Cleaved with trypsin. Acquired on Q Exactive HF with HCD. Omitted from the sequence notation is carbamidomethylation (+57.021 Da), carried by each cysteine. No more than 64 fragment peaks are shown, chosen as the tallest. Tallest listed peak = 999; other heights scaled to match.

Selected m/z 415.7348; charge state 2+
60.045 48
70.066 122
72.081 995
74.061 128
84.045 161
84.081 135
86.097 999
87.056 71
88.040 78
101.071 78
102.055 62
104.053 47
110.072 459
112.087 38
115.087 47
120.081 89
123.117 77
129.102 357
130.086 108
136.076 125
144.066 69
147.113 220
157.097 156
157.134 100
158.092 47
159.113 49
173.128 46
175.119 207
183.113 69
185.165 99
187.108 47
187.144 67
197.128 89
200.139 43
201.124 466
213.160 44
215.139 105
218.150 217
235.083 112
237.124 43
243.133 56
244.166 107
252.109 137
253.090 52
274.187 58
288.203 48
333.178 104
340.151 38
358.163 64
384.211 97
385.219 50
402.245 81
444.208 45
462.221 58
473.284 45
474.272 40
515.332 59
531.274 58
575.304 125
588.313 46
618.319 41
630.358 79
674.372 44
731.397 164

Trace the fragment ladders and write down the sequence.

Since the precursor at m/z 415.7348 has charge 2+, its neutral mass is 829.455 Da.

y ladder from the C-terminus, baseline water + proton = 19.018:
y1 147.113: +128.095 = K
y2 218.150: +71.037 = A
y3 333.178: +115.028 = D
y4 462.221: +129.043 = E
y5 575.304: +113.083 = L/I
y6 674.372: +99.068 = V
y7 731.397: +57.025 = G
MH+ exceeds the last y ion by 99.07, corresponding to V

This spectrum was matched to VGVLEDAK, which has a computed mass of 829.455 Da. Caveat: nothing in these steps tells L from I.

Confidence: 99%
Marked peaks: imm. V at 72.081, imm. E-H2O at 84.045, imm. K-NH3 at 84.081, imm. L/I at 86.097, imm. D at 88.040, imm. E at 102.055, a2 at 129.102, y1-NH3 at 130.086, y1 at 147.113, b2 at 157.097, int VL-CO at 185.165, y2-H2O at 200.139, y2-NH3 at 201.124, int VL at 213.160, int LE-CO at 215.139, y2 at 218.150, int LE at 243.133, y3 at 333.178, int LED-H2O at 340.151, int LED at 358.163, y4-H2O at 444.208, y4 at 462.221, y5 at 575.304, y6 at 674.372, y7 at 731.397